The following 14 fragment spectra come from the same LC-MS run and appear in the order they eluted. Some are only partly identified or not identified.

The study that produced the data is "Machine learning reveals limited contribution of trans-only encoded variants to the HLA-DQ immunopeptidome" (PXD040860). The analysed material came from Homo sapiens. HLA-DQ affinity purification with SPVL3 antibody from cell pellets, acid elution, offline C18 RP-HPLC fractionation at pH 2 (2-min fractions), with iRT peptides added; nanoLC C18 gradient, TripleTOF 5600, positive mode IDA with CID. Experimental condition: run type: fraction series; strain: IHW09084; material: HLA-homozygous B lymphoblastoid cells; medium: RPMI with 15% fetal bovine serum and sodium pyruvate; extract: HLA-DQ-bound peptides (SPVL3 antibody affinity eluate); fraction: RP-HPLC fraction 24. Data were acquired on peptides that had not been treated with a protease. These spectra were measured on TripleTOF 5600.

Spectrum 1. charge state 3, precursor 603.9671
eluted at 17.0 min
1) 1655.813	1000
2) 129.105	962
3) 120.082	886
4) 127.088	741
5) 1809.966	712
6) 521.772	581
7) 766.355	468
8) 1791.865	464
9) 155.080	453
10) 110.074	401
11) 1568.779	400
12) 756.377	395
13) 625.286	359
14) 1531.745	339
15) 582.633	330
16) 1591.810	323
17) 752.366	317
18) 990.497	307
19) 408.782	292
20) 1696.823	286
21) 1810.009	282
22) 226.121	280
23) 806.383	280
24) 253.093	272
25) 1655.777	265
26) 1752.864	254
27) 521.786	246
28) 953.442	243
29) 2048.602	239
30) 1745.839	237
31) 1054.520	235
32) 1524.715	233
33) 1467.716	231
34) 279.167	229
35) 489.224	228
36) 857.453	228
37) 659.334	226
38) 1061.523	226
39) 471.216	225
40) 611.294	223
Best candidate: GPSSDKALTFM(ox)KDHFL
Probability: 90%
Could also be: -
Monoisotopic mass: 1808.8767 Da; Matched intensity: 58%; Cleavages seen: 7 of 15; Order taken from the database: S4-L8, M11-H14, F15-L16
Fragment ions:
| m/z | ion |
|---|---|
| 110.074 | H immonium |
| 120.082 | F immonium |
| 127.088 | a2 |
| 155.080 | b2 |
| 253.093 | internal DH |
| 279.167 | y2 |
| 582.633 | prec-CH4SO(3+) |
| 611.294 | y10-NH3(2+) |
| 625.286 | b7-H2O |
| 756.377 | b8 |
| 766.355 | b14(2+) |
| 806.383 | y6 |
| 857.453 | b9 |
| 953.442 | y7 |
| 990.497 | y8-CH4SO |
| 1054.520 | y8 |
| 1467.716 | b14-CH4SO |
| 1531.745 | b14 |
| 1568.779 | y13 |
| 1591.810 | y14-CH4SO |
| 1655.813 | y14 |
| 1752.864 | y15 |

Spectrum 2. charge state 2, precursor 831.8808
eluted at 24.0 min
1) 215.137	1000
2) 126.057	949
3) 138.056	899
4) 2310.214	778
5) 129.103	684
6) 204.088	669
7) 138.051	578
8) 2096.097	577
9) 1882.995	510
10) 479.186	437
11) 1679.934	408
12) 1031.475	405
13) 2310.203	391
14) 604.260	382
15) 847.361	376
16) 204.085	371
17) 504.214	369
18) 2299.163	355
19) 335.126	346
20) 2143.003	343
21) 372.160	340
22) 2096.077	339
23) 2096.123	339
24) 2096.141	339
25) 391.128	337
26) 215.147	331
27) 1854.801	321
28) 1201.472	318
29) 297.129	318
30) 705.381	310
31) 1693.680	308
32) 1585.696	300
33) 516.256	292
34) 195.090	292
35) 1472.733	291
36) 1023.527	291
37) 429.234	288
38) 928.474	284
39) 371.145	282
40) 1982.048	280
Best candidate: VDELM(ox)QDIADQQEL
Probability: 60%
Could also be: -
Fragment ions:
| m/z | ion |
|---|---|
| 604.260 | b5 |
| 847.361 | b7 |
| 1031.475 | b9 |

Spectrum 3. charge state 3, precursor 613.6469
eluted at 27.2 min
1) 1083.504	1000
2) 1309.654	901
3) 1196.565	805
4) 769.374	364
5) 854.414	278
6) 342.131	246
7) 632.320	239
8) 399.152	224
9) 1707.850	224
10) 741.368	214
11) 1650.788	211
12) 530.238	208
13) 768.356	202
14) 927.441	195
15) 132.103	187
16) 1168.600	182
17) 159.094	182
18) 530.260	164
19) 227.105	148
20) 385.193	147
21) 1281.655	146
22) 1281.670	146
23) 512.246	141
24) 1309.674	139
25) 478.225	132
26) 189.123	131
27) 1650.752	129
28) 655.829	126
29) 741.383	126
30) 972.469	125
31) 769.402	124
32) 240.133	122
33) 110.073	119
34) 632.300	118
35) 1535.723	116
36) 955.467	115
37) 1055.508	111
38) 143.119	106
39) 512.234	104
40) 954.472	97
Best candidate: FREAQHWQLLPEDGI
Probability: 99%
Could also be: -
Monoisotopic mass: 1837.9111 Da; Matched intensity: 52%; Cleavages seen: 8 of 14; Order taken from the database: F1-R2, E3-Q5, P11-D13
Fragment ions:
| m/z | ion |
|---|---|
| 110.073 | H immonium |
| 132.103 | y1 |
| 159.094 | W immonium |
| 189.123 | y2 |
| 342.131 | internal PED |
| 385.193 | b6(2+) |
| 399.152 | internal PEDG |
| 478.225 | b7(2+) |
| 512.234 | y5-H2O |
| 530.238 | y5 |
| 632.320 | b5 |
| 741.383 | a6 |
| 769.374 | b6 |
| 854.414 | b14(2+) |
| 955.467 | b7 |
| 1055.508 | a8 |
| 1083.504 | b8 |
| 1309.674 | b10 |
| 1535.723 | y13 |
| 1650.788 | b13 |
| 1707.850 | b14 |

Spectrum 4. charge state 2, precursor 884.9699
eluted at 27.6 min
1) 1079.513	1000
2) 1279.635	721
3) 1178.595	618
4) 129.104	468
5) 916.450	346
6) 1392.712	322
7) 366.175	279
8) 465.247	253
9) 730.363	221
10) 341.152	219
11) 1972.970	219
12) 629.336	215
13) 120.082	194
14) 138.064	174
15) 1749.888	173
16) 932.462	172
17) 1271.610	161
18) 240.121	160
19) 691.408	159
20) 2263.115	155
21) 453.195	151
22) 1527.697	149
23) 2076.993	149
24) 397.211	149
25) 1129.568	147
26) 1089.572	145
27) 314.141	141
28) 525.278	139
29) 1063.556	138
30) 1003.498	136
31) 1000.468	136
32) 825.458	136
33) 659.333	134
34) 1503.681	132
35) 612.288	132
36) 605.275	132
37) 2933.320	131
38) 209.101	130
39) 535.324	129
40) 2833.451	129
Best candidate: KTFLTVYWTPERVE
Probability: 99%
Could also be: -
Monoisotopic mass: 1767.9196 Da; Matched intensity: 42%; Cleavages seen: 7 of 13; Order taken from the database: K1-F3, P10-E14
Fragment ions:
| m/z | ion |
|---|---|
| 120.082 | F immonium |
| 612.288 | y5-NH3 |
| 629.336 | y5 |
| 730.363 | y6 |
| 916.450 | y7 |
| 1079.513 | y8 |
| 1178.595 | y9 |
| 1279.635 | y10 |
| 1392.712 | y11 |

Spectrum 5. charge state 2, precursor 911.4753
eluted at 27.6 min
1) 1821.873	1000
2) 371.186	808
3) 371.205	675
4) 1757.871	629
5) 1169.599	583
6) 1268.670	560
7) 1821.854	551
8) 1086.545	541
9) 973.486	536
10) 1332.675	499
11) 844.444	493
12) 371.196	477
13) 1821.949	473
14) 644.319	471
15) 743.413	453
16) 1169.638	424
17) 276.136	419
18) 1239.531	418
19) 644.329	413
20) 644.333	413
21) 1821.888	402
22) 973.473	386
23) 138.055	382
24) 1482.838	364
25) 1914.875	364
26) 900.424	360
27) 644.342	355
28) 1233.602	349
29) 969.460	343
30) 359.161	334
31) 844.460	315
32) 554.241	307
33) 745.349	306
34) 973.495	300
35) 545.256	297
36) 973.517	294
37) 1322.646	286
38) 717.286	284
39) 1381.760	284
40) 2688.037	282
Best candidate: FQTLVM(ox)LETVPRSGEV
Probability: 90%
Could also be: -
Monoisotopic mass: 1820.9342 Da; Matched intensity: 20%; Cleavages seen: 7 of 15; Order taken from the database: F1-Q2, T3-L4, M6-L7, P11-V16
Fragment ions:
| m/z | ion |
|---|---|
| 276.136 | b2 |
| 644.333 | y6 |
| 743.413 | y7 |
| 844.460 | y8 |
| 973.495 | y9 |
| 1233.602 | y11 |
| 1332.675 | y12 |
| 1381.760 | y13-CH4SO |
| 1821.949 | prec |

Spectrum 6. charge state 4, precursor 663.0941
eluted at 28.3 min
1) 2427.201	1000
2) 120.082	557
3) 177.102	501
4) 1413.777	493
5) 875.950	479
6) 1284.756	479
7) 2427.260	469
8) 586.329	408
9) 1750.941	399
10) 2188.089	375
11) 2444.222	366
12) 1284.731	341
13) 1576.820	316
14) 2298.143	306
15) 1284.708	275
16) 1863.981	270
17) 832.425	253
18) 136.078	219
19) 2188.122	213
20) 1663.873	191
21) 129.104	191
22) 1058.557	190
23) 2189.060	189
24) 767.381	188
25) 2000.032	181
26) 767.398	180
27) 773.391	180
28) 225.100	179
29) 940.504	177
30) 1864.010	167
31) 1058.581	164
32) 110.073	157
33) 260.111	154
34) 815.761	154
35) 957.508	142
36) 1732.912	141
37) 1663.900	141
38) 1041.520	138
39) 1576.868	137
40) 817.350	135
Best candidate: GFQQTSHLSSYEIITPWRLTRE
Probability: 90%
Could also be: -
Monoisotopic mass: 2648.3347 Da; Matched intensity: 47%; Cleavages seen: 10 of 21; Order taken from the database: G1-F2, Q3-H7, P16-E22
Fragment ions:
| m/z | ion |
|---|---|
| 110.073 | H immonium |
| 120.082 | F immonium |
| 136.078 | Y immonium |
| 177.102 | a2 |
| 586.329 | y9(2+) |
| 815.761 | y20(3+) |
| 875.950 | y14(2+) |
| 940.504 | y7-NH3 |
| 957.508 | y7 |
| 1058.581 | y8 |
| 1284.731 | y10 |
| 1413.777 | y11 |
| 1576.868 | y12 |
| 1663.873 | y13 |
| 1732.912 | y14-H2O |
| 1750.941 | y14 |
| 1864.010 | y15 |
| 2427.260 | y20-H2O |

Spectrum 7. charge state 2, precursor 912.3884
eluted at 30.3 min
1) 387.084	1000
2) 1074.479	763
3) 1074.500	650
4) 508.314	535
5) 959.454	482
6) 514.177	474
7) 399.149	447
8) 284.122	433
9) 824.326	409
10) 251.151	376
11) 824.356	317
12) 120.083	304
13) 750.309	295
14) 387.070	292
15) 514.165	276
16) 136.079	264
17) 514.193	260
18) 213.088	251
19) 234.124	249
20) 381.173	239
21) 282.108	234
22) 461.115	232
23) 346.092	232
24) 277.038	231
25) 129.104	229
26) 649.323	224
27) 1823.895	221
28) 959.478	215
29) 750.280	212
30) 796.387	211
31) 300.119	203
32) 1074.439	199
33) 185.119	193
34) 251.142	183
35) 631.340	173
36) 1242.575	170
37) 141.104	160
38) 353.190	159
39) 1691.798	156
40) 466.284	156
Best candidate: IHPDSVFYDPADDDAF
Probability: 90%
Could also be: -
Monoisotopic mass: 1822.7686 Da; Matched intensity: 37%; Cleavages seen: 6 of 15; Order taken from the database: I1-H2, P3-V6, P10-A11, D12-F16
Fragment ions:
| m/z | ion |
|---|---|
| 120.083 | F immonium |
| 251.151 | b2 |
| 282.108 | internal PDS-H2O |
| 284.122 | internal DPA |
| 300.119 | internal PDS |
| 399.149 | internal DPAD |
| 514.177 | internal PADDD |
| 649.323 | b6 |
| 750.280 | y7 |
| 796.387 | b7 |
| 959.454 | b8 |
| 1074.479 | b9 |
| 1242.575 | b11 |

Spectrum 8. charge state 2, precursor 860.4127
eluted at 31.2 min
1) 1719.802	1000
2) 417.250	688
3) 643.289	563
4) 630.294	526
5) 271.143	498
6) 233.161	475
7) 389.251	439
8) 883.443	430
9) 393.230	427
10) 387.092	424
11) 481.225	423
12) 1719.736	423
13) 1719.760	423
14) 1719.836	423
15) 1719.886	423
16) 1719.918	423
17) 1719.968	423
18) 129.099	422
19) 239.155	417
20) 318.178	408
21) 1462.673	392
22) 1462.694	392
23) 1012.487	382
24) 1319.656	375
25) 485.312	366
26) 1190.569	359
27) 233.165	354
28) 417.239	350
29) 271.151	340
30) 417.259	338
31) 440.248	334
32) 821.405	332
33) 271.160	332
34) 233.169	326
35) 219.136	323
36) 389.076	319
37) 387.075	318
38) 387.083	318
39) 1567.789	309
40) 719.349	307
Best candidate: KELSSYEDFLDARF
Probability: 90%
Could also be: -
Monoisotopic mass: 1718.8152 Da; Matched intensity: 12%; Cleavages seen: 4 of 13; Order taken from the database: K1-E2, L3-Y6, D8-D11, A12-F14
Fragment ions:
| m/z | ion |
|---|---|
| 393.230 | y3 |
| 440.248 | b4-H2O |
| 883.443 | y7 |
| 1012.487 | y8 |
| 1462.694 | y12 |

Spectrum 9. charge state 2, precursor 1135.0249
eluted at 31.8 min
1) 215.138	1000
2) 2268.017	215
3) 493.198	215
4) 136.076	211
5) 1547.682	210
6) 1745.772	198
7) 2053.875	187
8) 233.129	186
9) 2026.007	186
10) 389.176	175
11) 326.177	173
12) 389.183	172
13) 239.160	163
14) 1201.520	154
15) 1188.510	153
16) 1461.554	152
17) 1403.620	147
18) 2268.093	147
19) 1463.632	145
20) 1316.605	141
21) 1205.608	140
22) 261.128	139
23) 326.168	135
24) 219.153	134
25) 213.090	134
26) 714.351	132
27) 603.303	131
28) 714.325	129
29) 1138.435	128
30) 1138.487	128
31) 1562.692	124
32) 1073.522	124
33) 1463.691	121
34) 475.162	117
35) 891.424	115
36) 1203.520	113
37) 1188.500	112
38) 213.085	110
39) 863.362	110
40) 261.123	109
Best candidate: LPDPYQKQCDQFVAEYEPV
Probability: 90%
Could also be: -
Monoisotopic mass: 2268.0409 Da; Matched intensity: 38%; Cleavages seen: 6 of 18; Order taken from the database: L1-D3, P4-Q6, K7-C9, D10-Q11, V13-E17, P18-V19
Fragment ions:
| m/z | ion |
|---|---|
| 136.076 | Y immonium |
| 215.138 | y2 |
| 326.168 | b3 |
| 389.183 | internal PYQ |
| 475.162 | internal QCDQ |
| 493.198 | internal AEYE |
| 714.351 | b6 |
| 1073.522 | b9 |
| 1316.605 | b11 |
| 1463.691 | b12 |
| 1745.772 | b15-NH3 |

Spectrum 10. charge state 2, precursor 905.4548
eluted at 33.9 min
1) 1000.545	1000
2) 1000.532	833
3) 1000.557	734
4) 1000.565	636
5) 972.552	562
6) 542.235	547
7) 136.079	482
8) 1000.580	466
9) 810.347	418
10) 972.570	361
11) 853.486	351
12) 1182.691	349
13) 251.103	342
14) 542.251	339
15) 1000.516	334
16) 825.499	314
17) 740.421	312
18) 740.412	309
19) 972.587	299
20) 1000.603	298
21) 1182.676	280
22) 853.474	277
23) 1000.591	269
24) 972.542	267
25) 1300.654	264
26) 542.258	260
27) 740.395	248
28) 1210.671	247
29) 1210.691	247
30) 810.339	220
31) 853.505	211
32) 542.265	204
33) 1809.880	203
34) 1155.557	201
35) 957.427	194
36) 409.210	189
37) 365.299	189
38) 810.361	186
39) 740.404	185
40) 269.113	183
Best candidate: IQDLNRIFPLSEDYS
Probability: 90%
Could also be: -
Monoisotopic mass: 1808.8945 Da; Matched intensity: 22%; Cleavages seen: 5 of 14; Order taken from the database: I1-R6, P9-L10, S11-D13, Y14-S15
Fragment ions:
| m/z | ion |
|---|---|
| 251.103 | y2-H2O |
| 269.113 | y2 |
| 740.404 | b6 |
| 810.347 | y7 |
| 853.486 | b7 |
| 957.427 | y8 |
| 1000.557 | b8 |
| 1182.691 | a10 |
| 1210.691 | b10 |

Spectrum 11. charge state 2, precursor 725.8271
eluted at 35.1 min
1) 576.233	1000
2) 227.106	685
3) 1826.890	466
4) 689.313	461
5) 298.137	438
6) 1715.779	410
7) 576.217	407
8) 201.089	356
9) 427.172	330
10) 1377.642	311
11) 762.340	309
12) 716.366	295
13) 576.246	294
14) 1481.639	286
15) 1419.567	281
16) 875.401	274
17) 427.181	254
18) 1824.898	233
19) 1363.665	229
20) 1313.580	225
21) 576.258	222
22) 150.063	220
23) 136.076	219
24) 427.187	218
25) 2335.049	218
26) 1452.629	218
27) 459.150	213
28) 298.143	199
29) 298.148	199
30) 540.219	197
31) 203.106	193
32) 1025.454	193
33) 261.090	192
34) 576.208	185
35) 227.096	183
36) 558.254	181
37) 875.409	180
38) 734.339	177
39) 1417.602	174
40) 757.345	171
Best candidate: NDSQLGFLPEAEM
Probability: 90%
Could also be: -
Monoisotopic mass: 1449.6446 Da; Matched intensity: 29%; Cleavages seen: 3 of 12; Order taken from the database: N1-L5, G6-F7, P9-M13
Fragment ions:
| m/z | ion |
|---|---|
| 261.090 | y2-H2O |
| 298.137 | internal PEA |
| 427.181 | internal PEAE |
| 558.254 | b5 |
| 576.233 | y5 |
| 689.313 | y6 |
| 762.340 | b7 |
| 875.401 | y8-H2O |
| 875.409 | b8 |

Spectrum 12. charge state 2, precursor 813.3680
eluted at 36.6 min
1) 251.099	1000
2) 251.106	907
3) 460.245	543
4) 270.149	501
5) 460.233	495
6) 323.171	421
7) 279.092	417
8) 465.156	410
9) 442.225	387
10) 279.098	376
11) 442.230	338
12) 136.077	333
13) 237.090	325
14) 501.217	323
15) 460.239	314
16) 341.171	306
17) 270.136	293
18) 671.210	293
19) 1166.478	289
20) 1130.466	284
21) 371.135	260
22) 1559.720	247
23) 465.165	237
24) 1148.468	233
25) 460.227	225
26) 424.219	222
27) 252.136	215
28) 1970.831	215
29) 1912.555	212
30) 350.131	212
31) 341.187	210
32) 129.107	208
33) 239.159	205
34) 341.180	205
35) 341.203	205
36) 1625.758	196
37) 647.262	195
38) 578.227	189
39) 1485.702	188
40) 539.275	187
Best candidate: DYGELSDWSLPATAT
Probability: 60%
Could also be: -
Fragment ions:
| m/z | ion |
|---|---|
| 136.077 | Y immonium |
| 251.106 | a2 |
| 279.098 | b2 |
| 341.180 | internal PATA |
| 442.230 | y5-H2O |
| 460.239 | y5 |
| 465.165 | b4 |
| 647.262 | b6-H2O |
| 1148.468 | b10-H2O |
| 1166.478 | b10 |

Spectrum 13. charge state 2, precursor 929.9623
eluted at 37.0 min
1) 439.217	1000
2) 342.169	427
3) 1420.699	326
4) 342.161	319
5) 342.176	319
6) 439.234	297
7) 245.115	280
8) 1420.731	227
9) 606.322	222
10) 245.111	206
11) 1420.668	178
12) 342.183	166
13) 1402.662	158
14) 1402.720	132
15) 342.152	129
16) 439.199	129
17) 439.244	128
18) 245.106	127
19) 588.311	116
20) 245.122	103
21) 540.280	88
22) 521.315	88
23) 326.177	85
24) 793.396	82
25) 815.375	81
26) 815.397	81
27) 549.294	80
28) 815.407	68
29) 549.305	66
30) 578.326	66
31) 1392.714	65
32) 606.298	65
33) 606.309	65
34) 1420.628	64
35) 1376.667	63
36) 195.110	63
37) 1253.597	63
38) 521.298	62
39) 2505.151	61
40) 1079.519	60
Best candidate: GPPTPGVPDLVDFQPPPE
Probability: 60%
Could also be: -
Fragment ions:
| m/z | ion |
|---|---|
| 195.110 | internal PP |
| 245.115 | y2 |
| 342.169 | y3 |
| 439.217 | y4 |
| 549.305 | internal PPTPGV |
| 578.326 | a7 |
| 588.311 | b7-H2O |
| 606.322 | b7 |
| 1253.597 | y11 |
| 1392.714 | a14 |
| 1402.720 | b14-H2O |
| 1420.699 | b14 |

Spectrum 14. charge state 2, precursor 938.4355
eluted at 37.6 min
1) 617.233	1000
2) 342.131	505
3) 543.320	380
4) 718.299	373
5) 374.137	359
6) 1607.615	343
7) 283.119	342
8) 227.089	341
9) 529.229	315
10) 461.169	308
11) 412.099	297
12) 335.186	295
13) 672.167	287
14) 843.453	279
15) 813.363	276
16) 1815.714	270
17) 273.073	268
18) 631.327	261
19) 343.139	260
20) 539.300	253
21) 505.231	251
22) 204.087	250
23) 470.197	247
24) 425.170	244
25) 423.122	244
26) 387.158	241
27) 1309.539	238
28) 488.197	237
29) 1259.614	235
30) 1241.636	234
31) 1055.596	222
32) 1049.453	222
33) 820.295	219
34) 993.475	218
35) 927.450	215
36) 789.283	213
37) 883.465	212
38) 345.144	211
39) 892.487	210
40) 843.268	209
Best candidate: EEGNVLQIFQTPEDQE
Probability: 90%
Could also be: -
Monoisotopic mass: 1874.8534 Da; Matched intensity: 25%; Cleavages seen: 4 of 15; Order taken from the database: E1-V5, L6-I8, F9-Q10, P12-E16
Fragment ions:
| m/z | ion |
|---|---|
| 342.131 | internal PED |
| 529.229 | b5 |
| 617.233 | y5 |
| 718.299 | y6 |
| 883.465 | b8 |
| 1241.636 | b11-H2O |
| 1259.614 | b11 |